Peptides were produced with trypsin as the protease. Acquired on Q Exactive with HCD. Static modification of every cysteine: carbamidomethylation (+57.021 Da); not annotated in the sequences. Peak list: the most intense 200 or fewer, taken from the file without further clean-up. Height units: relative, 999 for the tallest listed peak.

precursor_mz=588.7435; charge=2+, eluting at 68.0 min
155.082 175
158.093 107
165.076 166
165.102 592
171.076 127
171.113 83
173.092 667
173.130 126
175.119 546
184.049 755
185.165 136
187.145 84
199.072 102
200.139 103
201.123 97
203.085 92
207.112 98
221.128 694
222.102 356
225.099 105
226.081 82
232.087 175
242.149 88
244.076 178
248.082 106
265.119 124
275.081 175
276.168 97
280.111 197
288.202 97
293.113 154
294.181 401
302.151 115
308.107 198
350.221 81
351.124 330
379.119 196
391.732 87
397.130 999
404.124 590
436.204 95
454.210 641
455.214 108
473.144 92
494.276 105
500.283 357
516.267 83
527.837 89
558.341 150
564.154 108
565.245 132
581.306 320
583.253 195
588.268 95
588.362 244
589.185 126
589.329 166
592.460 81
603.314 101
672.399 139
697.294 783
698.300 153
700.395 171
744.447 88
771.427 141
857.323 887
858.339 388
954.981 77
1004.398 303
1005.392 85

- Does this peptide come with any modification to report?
  Modifications to report: none.

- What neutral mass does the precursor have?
  Neutral mass = 2 × (m/z − 1.00728) = 1175.472 Da.

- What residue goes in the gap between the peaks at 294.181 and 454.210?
  Taking the difference yields 160.029, in agreement with cysteine (C) with carbamidomethylation, residue mass 160.031.

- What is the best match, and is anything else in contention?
  ATFCNECFK
Confidence: 99%
Other candidates: none

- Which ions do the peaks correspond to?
  294.181 y2
454.210 y3
583.253 y4
697.294 y5
857.323 y6
1004.398 y7
173.092 b2
276.168 y2-H2O
436.204 y3-H2O
565.245 y4-H2O
155.082 b2-H2O
302.151 b3-H2O
404.124 internal CNE
564.154 internal CNEC
455.214 y3 iso1
698.300 y5 iso1

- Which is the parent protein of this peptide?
  Tripartite motif-containing protein 46 (Trim46, Q7TNM2), residues 191 to 199.

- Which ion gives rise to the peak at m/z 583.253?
  For m/z 583.253, the assignment is y4: the last 4 residues (ECFK), charge 1+.

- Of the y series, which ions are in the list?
  y2, y3, y4, y5, y6 and y7.